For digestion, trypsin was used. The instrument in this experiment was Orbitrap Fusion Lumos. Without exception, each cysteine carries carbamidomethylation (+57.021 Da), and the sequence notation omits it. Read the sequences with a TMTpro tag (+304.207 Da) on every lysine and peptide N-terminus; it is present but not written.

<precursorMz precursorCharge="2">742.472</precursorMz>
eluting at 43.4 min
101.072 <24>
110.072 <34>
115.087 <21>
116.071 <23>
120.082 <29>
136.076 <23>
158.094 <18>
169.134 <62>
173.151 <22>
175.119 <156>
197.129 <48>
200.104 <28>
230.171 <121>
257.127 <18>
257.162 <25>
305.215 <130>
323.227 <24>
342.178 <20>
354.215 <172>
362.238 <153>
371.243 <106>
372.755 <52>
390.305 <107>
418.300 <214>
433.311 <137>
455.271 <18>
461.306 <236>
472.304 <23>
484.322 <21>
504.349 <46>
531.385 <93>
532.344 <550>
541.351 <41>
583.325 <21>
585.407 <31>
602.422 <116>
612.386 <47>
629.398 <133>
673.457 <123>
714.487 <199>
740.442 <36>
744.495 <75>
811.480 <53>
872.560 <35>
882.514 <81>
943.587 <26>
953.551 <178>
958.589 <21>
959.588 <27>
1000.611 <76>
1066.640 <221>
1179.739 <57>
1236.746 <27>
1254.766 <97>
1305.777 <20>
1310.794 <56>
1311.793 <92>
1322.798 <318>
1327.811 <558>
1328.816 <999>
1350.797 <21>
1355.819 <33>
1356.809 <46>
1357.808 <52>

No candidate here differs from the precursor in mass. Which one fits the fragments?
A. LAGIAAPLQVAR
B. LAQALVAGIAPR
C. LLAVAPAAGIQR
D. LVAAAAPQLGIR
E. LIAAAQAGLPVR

E, namely LIAAAQAGLPVR. Count the b and y ions that match: 3 for A, 3 for B, 7 for C, 3 for D and 18 for E.

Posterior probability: 99%
Marked peaks: Imm-Q (101.072), y1-17 (158.094), y1 (175.119), internal QAG (257.127), y2-17 (257.162), whole tag (305.215), internal AAAQ (342.178), y3-17 (354.215), y3 (371.243), a1 (390.305), b1 (418.300), y4 (484.322), b2 (531.385), y5 (541.351), b3 (602.422), y6 (612.386), b4 (673.457), y7 (740.442), b5 (744.495), y8 (811.480), b6 (872.560), y9 (882.514), b7 (943.587), y10 (953.551), b8 (1000.611), y11 (1066.640)